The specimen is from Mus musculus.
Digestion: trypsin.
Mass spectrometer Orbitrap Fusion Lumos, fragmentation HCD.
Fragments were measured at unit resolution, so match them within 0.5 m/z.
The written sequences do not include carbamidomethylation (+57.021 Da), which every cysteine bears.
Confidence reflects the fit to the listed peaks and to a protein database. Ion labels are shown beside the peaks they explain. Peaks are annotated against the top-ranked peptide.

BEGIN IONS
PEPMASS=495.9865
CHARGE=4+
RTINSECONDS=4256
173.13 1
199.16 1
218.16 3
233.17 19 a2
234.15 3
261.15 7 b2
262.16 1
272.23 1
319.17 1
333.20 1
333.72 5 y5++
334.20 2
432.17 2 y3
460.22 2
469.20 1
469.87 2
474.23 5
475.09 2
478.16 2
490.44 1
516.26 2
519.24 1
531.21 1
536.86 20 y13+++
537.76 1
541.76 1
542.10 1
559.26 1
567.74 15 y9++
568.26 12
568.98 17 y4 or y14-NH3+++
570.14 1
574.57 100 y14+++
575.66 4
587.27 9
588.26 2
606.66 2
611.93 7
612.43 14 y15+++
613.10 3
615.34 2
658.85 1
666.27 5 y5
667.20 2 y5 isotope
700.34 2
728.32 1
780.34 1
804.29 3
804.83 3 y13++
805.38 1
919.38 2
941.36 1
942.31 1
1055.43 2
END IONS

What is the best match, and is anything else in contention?
* FLISDRDPPCNPHCPR, near certain

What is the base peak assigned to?
m/z 574.57 is labelled y14+++, which refers to the last 14 residues (ISDRDPPCNPHCPR), charge 3+.